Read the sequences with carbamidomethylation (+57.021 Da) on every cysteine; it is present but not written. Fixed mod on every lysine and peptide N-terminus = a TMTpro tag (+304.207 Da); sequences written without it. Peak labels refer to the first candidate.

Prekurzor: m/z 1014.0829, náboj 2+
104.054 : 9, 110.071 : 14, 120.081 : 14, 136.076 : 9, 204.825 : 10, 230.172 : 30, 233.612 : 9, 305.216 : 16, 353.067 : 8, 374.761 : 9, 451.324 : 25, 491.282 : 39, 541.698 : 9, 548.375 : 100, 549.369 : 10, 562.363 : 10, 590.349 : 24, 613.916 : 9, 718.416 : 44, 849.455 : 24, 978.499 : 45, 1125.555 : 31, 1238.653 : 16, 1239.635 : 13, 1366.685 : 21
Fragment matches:
| m/z | ion |
|---|---|
| 451.324 | y1 +K |
| 548.375 | y2 +P |
| 491.282 | b2 +GE |
| 590.349 | b3 +V |
| 718.416 | b4 +Q |
| 849.455 | b5 +M |
| 978.499 | b6 +E |
| 1125.555 | b7 +F |
| 1238.653 | b8 +I |
| 1366.685 | b9 +Q |
| 562.363 | a3 |
| 104.054 | imm M |
| 120.081 | imm F |
| 305.216 | tag ion |
Leading candidate: GEVQMEFIQLPK (0.99)
Elemental formula: C80[13C]14H153N17[15N]4O25S | Calculated monoisotopic mass: 2026.1418 Da | Precursor error: +4.6 ppm | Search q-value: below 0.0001 | Species: Mus musculus | Measured neutral mass: 2026.151 Da | Order not shown by the fragments: G1-E2

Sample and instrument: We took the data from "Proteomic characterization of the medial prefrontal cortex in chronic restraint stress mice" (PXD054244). Sample species: Mus musculus. Experimental condition: material: medial prefrontal cortex. Digest: trypsin. Recorded on Orbitrap Fusion Lumos.